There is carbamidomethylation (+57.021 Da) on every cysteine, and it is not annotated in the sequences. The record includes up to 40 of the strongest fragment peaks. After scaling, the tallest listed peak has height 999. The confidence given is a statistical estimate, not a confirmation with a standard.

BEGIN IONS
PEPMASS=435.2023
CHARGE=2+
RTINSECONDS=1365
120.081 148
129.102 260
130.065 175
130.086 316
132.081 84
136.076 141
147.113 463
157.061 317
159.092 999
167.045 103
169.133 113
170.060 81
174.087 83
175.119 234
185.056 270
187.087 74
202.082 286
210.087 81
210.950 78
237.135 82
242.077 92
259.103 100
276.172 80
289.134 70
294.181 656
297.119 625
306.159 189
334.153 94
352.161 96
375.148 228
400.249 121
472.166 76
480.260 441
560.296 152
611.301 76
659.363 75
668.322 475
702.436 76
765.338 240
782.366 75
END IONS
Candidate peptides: {"SNGMWFK": "99%"}
Modifications: none; Chemical formula: C40H56N10O10S; Monoisotopic mass: 868.3902 Da; Precursor mass error: -0.1 ppm; Explained intensity: 66%; Cleavages seen: 6 of 6; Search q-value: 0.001; Source protein: Complement factor H-related protein 4 (CFHR4, Q92496); Protein positions: 161-167; Species: Homo sapiens; Neutral mass: 868.390 Da; Residues the ladder does not order: none
Ions assigned: 147.113 y1, 294.181 y2, 480.260 y3, 611.301 y4, 668.322 y5, 782.366 y6, 202.082 b2, 259.103 b3, 129.102 y1-H2O, 130.086 y1-NH3, 276.172 y2-H2O, 765.338 y6-NH3, 185.056 b2-NH3, 242.077 b3-NH3, 174.087 a2, 306.159 int(WF-CO), 334.153 int(WF), 375.148 int(GMW), 120.081 F immonium, 159.092 W immonium

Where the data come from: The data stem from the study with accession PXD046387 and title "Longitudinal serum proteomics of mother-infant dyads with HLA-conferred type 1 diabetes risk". The sample was sourced from Homo sapiens. The sample: material: serum; clinical group: HLA-conferred type 1 diabetes risk; time: time of delivery. Peptides were produced with trypsin as the protease. Which instrument and fragmentation? Q Exactive HF and HCD.